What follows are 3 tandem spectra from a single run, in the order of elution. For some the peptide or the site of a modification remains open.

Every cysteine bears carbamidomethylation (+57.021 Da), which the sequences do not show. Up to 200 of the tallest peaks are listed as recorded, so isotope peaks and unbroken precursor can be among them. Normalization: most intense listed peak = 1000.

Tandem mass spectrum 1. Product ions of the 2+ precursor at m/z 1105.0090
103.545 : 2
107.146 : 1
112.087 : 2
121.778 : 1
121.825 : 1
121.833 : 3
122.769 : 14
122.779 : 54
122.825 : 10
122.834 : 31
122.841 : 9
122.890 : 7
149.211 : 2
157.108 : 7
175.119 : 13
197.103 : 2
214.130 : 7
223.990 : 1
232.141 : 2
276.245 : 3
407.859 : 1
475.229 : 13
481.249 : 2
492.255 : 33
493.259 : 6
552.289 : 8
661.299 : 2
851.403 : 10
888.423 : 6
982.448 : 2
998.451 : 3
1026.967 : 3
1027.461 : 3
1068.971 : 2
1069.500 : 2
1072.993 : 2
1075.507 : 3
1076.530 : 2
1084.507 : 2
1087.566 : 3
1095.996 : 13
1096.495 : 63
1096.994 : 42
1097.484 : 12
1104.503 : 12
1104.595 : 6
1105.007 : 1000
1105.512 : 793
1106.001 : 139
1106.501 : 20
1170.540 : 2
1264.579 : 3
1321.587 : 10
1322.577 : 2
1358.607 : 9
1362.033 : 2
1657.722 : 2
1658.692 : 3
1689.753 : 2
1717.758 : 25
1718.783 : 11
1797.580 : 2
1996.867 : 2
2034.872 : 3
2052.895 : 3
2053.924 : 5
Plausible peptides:
  RGPP(+15.99)GAP(+15.99)GEMGPQGPP(+15.99)GEP(+15.99)GFR | 65%
Fragment ions: imm. R-NH3 (112.087), y1-H2O (157.108), y1 (175.119), b2-NH3 (197.103), b2 (214.130), y4-NH3 (475.229), b5 (481.249), y4 (492.255), y4 iso1 (493.259), b6 (552.289), b14++ (661.299), b9 (851.403), y8 (888.423), b10 (982.448), y20++ (998.451), y21++ (1026.967), y21++ iso1 (1027.461), precursor-H2O++ (1095.996), precursor-NH3++ (1096.495), precursor-NH3++ iso1 (1096.994), precursor++ (1105.007), precursor++ iso1 (1105.512), y11 (1170.540), b13 (1264.579), b14 (1321.587), y13 (1358.607), y16 (1657.722), a18 (1689.753), b18 (1717.758), b21 (2034.872), y21 (2052.895)

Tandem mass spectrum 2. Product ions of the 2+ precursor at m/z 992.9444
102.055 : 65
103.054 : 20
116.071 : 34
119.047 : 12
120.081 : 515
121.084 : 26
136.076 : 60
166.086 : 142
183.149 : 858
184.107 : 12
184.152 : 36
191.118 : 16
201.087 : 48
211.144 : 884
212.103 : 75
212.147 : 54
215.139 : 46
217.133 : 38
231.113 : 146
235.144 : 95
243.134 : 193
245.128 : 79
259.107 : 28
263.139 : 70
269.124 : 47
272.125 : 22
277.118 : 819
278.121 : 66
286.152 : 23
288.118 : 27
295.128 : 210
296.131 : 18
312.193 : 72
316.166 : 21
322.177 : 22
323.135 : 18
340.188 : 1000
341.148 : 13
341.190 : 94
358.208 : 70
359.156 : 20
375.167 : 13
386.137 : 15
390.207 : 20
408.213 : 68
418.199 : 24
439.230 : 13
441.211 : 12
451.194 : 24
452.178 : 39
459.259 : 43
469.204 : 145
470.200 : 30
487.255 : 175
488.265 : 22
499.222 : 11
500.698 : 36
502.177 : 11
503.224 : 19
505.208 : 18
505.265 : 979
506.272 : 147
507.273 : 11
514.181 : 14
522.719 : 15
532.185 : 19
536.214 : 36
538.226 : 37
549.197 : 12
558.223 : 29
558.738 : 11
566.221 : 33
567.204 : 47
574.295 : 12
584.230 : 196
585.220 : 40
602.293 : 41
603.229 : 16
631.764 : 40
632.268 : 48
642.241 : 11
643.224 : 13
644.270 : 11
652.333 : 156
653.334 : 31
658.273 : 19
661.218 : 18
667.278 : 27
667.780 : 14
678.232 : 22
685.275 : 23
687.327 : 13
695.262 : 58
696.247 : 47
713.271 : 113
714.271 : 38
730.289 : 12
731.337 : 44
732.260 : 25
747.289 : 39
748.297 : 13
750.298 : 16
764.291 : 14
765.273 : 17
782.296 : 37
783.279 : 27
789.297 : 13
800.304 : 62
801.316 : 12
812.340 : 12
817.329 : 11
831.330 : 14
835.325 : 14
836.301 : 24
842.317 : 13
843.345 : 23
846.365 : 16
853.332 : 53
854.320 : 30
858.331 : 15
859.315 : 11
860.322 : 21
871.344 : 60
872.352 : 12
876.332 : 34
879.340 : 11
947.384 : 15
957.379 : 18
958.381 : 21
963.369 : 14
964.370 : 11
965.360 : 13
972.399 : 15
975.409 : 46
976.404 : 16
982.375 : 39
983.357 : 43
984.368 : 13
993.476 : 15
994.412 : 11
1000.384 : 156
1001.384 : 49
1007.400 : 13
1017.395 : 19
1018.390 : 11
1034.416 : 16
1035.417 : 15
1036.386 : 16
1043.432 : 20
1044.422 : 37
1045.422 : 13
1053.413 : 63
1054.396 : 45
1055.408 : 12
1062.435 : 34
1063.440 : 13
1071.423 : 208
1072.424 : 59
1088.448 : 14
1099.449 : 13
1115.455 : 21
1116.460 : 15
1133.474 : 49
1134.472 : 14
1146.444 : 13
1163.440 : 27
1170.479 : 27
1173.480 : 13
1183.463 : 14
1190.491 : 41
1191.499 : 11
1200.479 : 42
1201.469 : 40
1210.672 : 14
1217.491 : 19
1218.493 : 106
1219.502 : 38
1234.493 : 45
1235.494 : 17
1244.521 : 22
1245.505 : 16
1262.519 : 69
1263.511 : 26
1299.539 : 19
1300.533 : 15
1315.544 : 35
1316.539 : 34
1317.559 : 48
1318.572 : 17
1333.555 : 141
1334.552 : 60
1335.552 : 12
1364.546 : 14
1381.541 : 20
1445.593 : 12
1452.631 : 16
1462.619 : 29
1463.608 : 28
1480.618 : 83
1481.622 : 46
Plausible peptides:
  VYPNGAEDESAEAFPLEF | 99%
Modifications: none | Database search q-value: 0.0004 | Protein match: Pro-opiomelanocortin (POMC, P01189) | Termini: one end was not made by the enzyme | Residues the ladder does not order: V1-Y2, P3-A6
Fragment ions: imm. E (102.055), imm. F (120.081), imm. F iso1 (121.084), imm. Y (136.076), y1 (166.086), a2 (235.144), b2-H2O (245.128), b2 (263.139), int(PNG) (269.124), int(AEA) (272.125), y2-H2O (277.118), y2-H2O iso1 (278.121), int(ESA) (288.118), y2 (295.128), y2 iso1 (296.131), int(AFP) (316.166), int(PLE-H2O) (322.177), int(PLE) (340.188), int(PLE) iso1 (341.190), int(SAEA) (359.156), int(YPN) (375.167), y3-H2O (390.207), y3 (408.213), int(PNGAE) (469.204), y4-H2O (487.255), y4 (505.265), y4 iso1 (506.272), y4 iso2 (507.273), a6 (574.295), int(PNGAED) (584.230), b6 (602.293), y5 (652.333), y5 iso1 (653.334), b7 (731.337), b8 (846.365), b9-NH3 (958.381), b9 (975.409), b9 iso1 (976.404), b10-H2O (1044.422), b10-H2O iso1 (1045.422), b10 (1062.435), b10 iso1 (1063.440), b11-H2O (1115.455), b11-H2O iso1 (1116.460), b11 (1133.474), b11 iso1 (1134.472), b12 (1262.519), b13-H2O (1315.544), b13-H2O iso1 (1316.539), b13 (1333.555), b13 iso1 (1334.552), b13 iso2 (1335.552), a14 (1452.631), b14-H2O (1462.619), b14 (1480.618), b14 iso1 (1481.622)

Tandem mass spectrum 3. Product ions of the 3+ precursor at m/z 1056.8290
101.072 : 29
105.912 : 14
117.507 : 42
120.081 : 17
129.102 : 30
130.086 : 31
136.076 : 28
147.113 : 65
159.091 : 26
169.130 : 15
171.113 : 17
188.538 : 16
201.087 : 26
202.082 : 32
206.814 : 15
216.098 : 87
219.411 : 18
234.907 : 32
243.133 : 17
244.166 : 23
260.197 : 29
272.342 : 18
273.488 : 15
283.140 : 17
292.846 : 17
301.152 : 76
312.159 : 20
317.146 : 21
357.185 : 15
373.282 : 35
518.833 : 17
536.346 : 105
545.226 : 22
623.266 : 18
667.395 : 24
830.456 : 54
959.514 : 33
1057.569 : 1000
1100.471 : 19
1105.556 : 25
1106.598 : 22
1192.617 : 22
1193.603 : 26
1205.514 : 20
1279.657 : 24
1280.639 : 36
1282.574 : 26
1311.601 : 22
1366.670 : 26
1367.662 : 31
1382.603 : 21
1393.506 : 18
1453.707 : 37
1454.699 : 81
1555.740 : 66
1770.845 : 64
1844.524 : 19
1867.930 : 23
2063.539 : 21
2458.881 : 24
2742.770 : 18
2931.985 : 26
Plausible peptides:
  NSVDELNNNVEAVSQTSSSSFQ(+0.98)YMYLLK | 85%
Modifications: deamidation on Q22 | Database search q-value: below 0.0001 | Protein match: Fibrinogen beta chain (FGB, P02675) | Residues the ladder does not order: N1-S2, D4-E5, L6-V13, S14-Q15, S20-F21
Fragment ions: imm. Q (101.072), imm. F (120.081), y1-H2O (129.102), y1-NH3 (130.086), imm. Y (136.076), y1 (147.113), int(AV) (171.113), int(EA) (201.087), b2 (202.082), int(SQ) (216.098), int(EL) (243.133), y2 (260.197), b3-H2O (283.140), b3 (301.152), int(SQT) (317.146), y3 (373.282), y4 (536.346), b5 (545.226), y5 (667.395), y6 (830.456), y7 (959.514), y9 (1193.603), y10 (1280.639), b12-NH3 (1282.574), y11 (1367.662), y12 (1454.699), y13 (1555.740), y15 (1770.845)

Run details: The sample was obtained from Homo sapiens. Experimental condition: material: tumor tissue; clinical group: adamantinomatous craniopharyngioma. The digesting enzyme was trypsin. Which instrument and fragmentation? Q Exactive Plus and HCD.